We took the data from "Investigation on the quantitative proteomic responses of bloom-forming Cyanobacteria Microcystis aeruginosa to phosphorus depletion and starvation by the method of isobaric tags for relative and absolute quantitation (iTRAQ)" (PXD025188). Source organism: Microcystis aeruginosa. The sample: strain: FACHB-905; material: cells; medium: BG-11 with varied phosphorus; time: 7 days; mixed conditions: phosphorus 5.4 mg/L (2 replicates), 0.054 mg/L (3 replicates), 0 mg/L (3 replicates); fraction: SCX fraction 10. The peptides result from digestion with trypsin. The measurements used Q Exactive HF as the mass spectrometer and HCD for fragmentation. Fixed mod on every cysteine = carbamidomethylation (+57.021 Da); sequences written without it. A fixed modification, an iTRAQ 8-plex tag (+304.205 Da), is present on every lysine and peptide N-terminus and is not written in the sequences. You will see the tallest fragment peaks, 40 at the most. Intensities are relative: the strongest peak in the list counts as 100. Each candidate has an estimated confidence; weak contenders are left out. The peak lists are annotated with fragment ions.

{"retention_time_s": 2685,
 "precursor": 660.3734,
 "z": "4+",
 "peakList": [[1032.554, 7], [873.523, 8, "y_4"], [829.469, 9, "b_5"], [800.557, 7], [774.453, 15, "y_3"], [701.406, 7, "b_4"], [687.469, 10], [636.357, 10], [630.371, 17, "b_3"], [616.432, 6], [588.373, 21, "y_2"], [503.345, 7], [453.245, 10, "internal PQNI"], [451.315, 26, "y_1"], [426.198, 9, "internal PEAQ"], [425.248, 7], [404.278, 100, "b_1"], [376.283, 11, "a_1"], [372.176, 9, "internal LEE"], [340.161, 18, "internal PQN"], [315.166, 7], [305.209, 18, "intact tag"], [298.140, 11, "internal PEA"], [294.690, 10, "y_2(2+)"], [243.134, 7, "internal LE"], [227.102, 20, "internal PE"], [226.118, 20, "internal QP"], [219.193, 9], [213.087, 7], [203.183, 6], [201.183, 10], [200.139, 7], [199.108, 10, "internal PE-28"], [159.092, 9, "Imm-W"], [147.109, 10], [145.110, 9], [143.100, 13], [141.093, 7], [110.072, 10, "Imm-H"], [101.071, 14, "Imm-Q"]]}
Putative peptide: VPEAQPQNILEEIVWHK
Estimated probability: 0.99
Alternatives: n/a
Error: -3.6 ppm; Intensity explained: 73%; Bond coverage: 8 of 16